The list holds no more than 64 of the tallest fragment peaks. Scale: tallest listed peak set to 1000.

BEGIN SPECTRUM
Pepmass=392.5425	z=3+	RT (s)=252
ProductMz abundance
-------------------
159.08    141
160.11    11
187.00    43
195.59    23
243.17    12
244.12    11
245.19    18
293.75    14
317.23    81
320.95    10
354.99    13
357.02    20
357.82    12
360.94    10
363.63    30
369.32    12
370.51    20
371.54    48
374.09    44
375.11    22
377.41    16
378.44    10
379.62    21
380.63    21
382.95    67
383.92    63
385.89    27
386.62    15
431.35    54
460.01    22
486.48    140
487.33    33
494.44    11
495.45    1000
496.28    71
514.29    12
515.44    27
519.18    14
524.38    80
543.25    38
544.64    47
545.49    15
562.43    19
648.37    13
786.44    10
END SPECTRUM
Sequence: SVAREAGDRSK
Confidence: 99%
Modifications: none
Molecular formula: C46H82N18O18
Mass error: +0.2 ppm
Share of listed intensity explained: 62%
Cleavages seen: 5 of 10
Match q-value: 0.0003
Protein: Transcription termination/antitermination protein NusA (nusA, P32727)
Protein positions: 224-234
Species: Bacillus subtilis
Residues the ladder does not order: S1-V2, R4-E5, A6-D8, R9-S10
Fragment assignments:
  159.08 a2
  187.00 b2
  195.59 y3++
  317.23 y6++
  460.01 y8++
  486.48 y9-H2O++
  495.45 y9++
  515.44 b10++
  543.25 b5

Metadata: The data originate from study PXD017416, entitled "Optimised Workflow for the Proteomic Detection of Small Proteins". The sample material stems from Bacillus subtilis subsp. subtilis str. 168. Sample details: strain: 168 trp+; material: cells (intracellular proteins); extract: Lys-C digest; method: LTQ Orbitrap Elite, CID. Precursors were fragmented using CID. Fragment masses are of low resolution, good to about 0.5 m/z.